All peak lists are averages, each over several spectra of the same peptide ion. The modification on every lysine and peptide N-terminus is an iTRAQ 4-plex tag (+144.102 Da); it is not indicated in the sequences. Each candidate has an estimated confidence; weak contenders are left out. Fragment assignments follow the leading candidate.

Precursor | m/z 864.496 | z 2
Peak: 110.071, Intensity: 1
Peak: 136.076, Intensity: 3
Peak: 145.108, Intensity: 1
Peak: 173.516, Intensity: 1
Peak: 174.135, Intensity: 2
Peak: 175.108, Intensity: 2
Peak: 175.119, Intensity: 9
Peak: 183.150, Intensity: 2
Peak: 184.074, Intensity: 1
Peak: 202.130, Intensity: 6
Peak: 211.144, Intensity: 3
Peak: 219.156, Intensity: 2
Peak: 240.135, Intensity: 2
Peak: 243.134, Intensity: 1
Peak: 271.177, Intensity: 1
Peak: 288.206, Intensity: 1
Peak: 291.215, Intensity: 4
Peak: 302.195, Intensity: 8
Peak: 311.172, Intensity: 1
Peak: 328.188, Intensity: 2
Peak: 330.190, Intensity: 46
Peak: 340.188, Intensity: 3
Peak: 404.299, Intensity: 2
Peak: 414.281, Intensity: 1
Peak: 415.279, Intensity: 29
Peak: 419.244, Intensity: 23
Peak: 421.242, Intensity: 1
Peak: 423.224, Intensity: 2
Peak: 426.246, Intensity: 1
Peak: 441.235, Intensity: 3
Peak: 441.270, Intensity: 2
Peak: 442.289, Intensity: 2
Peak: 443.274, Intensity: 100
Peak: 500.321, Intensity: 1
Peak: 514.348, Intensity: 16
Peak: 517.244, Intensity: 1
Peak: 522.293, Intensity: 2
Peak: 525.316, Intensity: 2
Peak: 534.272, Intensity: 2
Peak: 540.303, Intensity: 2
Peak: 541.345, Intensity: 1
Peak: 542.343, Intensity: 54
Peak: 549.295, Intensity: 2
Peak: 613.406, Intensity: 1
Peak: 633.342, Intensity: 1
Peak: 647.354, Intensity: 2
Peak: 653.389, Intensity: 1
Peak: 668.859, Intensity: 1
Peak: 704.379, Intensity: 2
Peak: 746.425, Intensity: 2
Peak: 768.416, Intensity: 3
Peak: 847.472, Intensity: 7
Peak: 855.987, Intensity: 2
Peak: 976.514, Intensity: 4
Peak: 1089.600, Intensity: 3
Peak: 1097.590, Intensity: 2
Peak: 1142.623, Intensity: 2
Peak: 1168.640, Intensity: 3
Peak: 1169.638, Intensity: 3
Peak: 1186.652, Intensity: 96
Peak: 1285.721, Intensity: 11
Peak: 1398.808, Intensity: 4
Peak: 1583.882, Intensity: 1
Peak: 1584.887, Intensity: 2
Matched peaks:
175.119	y1 +R
288.206	y2 +L
419.244	y3 +M
534.272	y4 +D
647.354	y5 +L
746.425	y6 +V
847.472	y7 +T
976.514	y8 +E
1089.600	y9 +L
1186.652	y10 +P
1285.721	y11 +V
1398.808	y12 +L
202.130	b1 +G
330.190	b2 +Q
443.274	b3 +L
542.343	b4 +V
271.177	y2-NH3
517.244	y4-NH3
1168.640	y10-H2O
426.246	b3-NH3
525.316	b4-NH3
174.135	a1
302.195	a2
415.279	a3
514.348	a4
855.987	precursor-NH3^2
183.150	int. PL-CO
211.144	int. PL
243.134	int. LE
328.188	int. VLD
340.188	int. PLE
441.235	int. PLET
540.303	int. PLETV
653.389	int. PLETVL
145.108	whole tag
1169.638	y10-H2O M+1
Proposed peptide: GQLVPLETVLDMLR
ID confidence: near certain, 99%
PTMs: only the fixed ones | Chemical formula: C74[13C]3H134N19[15N]O22S | Matched intensity: 90% | Bond coverage: 13 of 13 | Order not shown by the fragments: none

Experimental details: The biological material was derived from Plasmodium falciparum. Dissociation method: HCD.